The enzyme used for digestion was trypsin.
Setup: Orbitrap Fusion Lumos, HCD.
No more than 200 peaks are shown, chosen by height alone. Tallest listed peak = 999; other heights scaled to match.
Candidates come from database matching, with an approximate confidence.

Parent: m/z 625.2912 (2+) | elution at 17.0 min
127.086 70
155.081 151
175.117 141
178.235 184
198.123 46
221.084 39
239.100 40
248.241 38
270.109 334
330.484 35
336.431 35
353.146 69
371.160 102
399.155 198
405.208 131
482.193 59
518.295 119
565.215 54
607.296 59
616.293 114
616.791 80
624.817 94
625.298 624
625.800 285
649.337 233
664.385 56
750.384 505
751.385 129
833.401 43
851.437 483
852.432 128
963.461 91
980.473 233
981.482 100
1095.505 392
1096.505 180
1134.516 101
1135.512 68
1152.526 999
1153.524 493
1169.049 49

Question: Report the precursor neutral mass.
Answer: From (m/z − 1.00728) × 2 we get 1248.568 Da.

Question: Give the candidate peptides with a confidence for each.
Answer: {"PGDETTMITER": "99%"}

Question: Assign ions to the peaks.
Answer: 127.086 a(2); 155.081 b(2); 175.117 y(1); 270.109 b(3); 371.160 a(4); 399.155 b(4); 405.208 y(3); 482.193 b(5)-H2O; 518.295 y(4); 616.293 precursor-H2O^2; 616.791 precursor-H2O^2 13C; 649.337 y(5); 750.384 y(6); 751.385 y(6) 13C; 851.437 y(7); 963.461 y(8)-NH3; 980.473 y(8); 981.482 y(8) 13C; 1095.505 y(9); 1096.505 y(9) 13C; 1134.516 y(10)-H2O; 1135.512 y(10)-H2O 13C; 1152.526 y(10); 1153.524 y(10) 13C

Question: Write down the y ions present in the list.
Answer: y1, y3, y4, y5, y6, y7, y8, y9 and y10.